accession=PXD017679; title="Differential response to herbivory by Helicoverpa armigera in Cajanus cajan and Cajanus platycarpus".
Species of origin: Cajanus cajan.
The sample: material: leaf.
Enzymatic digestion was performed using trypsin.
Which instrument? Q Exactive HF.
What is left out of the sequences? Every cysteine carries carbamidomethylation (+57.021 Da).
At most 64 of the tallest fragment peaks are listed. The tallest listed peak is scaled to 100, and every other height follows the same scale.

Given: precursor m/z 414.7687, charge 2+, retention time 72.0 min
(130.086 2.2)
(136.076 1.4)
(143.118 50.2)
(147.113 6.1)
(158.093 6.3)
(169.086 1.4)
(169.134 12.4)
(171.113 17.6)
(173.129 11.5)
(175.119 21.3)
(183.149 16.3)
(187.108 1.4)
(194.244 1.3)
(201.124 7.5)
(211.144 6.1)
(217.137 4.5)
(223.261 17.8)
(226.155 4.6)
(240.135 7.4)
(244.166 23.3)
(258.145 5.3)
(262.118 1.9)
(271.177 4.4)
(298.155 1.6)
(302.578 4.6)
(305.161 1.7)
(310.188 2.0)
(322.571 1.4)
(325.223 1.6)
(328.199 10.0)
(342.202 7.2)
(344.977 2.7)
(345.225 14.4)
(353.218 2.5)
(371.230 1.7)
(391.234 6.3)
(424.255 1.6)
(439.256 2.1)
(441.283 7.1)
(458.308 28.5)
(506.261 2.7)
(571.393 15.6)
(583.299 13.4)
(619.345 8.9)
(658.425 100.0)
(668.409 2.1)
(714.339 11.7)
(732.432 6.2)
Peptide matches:
#1 AVSLLGLR	0.99
Molecular formula: C37H69N11O10
Explained intensity: 64%
Bonds covered: 5 of 7
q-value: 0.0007
Protein's organism: Cajanus cajan
Residues whose order the peaks leave open: A1-V2, G6-L7
Annotated peaks:
175.119: y1
345.225: y3
458.308: y4
571.393: y5
658.425: y6
171.113: b2
258.145: b3
371.230: b4
158.093: y1-NH3
271.177: y2-NH3
328.199: y3-NH3
441.283: y4-NH3
240.135: b3-H2O
353.218: b4-H2O
143.118: a2
173.129: SL-CO internal
187.108: VS internal
201.124: SL internal